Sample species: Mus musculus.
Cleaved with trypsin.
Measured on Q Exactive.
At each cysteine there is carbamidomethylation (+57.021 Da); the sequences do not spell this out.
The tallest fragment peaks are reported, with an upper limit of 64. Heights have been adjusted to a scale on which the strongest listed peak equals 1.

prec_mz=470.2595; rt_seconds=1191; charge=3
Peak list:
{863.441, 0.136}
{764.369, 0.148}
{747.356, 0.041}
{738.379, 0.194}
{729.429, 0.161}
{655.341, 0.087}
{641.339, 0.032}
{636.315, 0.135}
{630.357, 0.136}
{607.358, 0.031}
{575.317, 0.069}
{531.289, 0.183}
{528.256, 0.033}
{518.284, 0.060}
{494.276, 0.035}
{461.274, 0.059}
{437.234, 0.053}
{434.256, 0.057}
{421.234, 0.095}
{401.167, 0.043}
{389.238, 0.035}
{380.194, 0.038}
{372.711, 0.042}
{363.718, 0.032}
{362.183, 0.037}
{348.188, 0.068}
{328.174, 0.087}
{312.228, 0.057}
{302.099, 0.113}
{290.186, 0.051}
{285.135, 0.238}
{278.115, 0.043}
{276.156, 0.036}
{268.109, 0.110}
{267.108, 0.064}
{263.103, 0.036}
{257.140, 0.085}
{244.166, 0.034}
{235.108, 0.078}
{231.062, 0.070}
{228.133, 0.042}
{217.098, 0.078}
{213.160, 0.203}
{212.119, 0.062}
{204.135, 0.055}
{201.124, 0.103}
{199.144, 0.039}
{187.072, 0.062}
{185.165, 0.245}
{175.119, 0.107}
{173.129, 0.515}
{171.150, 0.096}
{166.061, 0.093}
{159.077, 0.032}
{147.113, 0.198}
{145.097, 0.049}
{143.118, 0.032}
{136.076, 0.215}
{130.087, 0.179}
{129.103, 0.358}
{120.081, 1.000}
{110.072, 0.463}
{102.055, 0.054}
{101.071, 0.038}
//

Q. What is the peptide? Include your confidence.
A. FHKDIIHELEK
ID confidence: firm
Alternative assignments: none

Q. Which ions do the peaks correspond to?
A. 120.081 is imm F; 110.072 is imm H; 129.103 is y1-H2O; 285.135 is b2; 147.113 is y1; 130.087 is y1-NH3; 421.234 is y10+++; 655.341 is y5; 328.174 is y5++; 257.140 is a2; 518.284 is y4; 102.055 is imm E; 380.194 is internal IHE; 362.183 is internal IHE-H2O; 276.156 is y2; 494.276 is internal HKDI; 389.238 is y3; 528.256 is b4; 641.339 is b5